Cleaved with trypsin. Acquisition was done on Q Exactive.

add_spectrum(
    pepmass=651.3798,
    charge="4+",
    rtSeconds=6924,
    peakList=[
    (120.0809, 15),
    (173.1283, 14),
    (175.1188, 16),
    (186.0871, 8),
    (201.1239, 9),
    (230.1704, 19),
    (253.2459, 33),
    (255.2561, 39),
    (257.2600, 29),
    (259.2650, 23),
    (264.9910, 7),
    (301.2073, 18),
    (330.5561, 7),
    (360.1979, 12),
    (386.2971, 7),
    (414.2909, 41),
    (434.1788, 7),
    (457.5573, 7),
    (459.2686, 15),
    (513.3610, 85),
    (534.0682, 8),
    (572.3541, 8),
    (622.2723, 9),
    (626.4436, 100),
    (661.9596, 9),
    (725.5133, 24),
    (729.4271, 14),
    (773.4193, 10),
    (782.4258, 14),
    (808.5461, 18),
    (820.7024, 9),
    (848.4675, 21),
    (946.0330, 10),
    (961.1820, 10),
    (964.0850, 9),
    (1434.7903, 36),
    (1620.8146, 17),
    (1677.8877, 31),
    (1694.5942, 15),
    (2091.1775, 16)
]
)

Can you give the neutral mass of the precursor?
(m/z − 1.00728) × 4 = 2601.490 Da.

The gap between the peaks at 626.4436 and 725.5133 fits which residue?
Measured gap 99.0697 versus residue mass 99.0684: a match to valine (V).

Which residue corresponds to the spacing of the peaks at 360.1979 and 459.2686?
The observed gap, 99.0707, agrees with the residue mass of valine (V), 99.0684.

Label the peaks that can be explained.
y1 (175.12) | y3 (360.20) | y4 (459.27) | y5 (572.35) | y7 (848.47) | y11 (1434.79) | y12++ (782.43) | y13 (1677.89) | b1 (301.21) | b2 (414.29) | b3 (513.36) | b4 (626.44) | b5 (725.51) | y12-H2O++ (773.42) | b6-H2O (808.55) | a2 (386.30) | internal-VT-CO (173.13) | internal-GQ (186.09) | internal-VT (201.12) | imm F (120.08) | whole tag (230.17)

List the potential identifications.
(tmt)-AIVIVTVNEGK(tmt)GDFELVGQR [0.99]

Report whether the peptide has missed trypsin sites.
1, after K11.

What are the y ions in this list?
y1, y3, y4, y5, y7, y11, y12 and y13.

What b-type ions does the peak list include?
b1, b2, b3, b4 and b5.